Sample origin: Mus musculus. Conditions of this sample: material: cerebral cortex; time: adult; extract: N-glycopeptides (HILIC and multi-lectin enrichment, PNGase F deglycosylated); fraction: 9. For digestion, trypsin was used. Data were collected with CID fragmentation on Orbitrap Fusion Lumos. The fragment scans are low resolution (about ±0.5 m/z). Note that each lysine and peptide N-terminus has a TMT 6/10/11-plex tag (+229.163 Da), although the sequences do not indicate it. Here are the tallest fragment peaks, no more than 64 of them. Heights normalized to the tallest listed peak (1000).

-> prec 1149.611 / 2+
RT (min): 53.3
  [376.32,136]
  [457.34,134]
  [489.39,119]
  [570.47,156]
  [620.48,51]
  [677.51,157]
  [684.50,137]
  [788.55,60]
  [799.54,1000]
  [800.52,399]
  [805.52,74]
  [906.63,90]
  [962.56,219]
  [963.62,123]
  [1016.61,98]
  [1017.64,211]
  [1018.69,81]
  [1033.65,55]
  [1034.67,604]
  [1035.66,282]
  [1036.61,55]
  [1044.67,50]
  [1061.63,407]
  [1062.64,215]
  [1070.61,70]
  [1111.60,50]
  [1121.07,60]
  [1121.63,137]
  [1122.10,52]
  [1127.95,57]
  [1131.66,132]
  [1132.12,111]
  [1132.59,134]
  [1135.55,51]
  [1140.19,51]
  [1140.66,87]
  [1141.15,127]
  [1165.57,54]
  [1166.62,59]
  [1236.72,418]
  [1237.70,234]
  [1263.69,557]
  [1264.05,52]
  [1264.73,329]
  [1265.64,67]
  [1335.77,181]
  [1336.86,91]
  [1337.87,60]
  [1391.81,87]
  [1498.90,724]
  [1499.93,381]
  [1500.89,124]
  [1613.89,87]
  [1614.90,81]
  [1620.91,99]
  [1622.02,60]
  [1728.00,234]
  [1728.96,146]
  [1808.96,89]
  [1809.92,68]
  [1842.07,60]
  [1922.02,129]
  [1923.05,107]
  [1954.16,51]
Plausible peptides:
- NLINDYVSN[Deamidated]QTQGMIK selected as M+1 | fairly confident
Elemental formula: C94[13C]8H167N23[15N]2O32S
Monoisotopic mass: 2296.2139 Da
Explained intensity: 84%
Fragment matches:
799.54 b5
1498.90 y11
1034.67 y7
1263.69 b9
1236.72 y9
1061.63 b7
800.52 b5 M+1
1499.93 y11 M+1
1035.66 y7 M+1
1237.70 y9 M+1
1728.00 y13
962.56 b6
1062.64 b7 M+1
1017.64 y7-NH3
1335.77 y10
677.51 y4
570.47 b3
1728.96 y13 M+1
684.50 b4
376.32 y1
1132.59 y8-NH3
457.34 b2
1131.66 b8-NH3 or y8-H2O
1922.02 b15
963.62 b6 M+1
489.39 y2
1923.05 b15 M+1
1620.91 b12
1016.61 y7-H2O
1336.86 y10 M+1
906.63 y6
1808.96 b14
1613.89 y12
1391.81 b10
1018.69 y7-NH3 M+1
1614.90 y12 M+1
805.52 y5
1809.92 b14 M+1
788.55 y5-NH3
1622.02 b12 M+1
1033.65 a7
1140.19 precursor-H2O²⁺
620.48 y3
1954.16 y15
1044.67 b7-NH3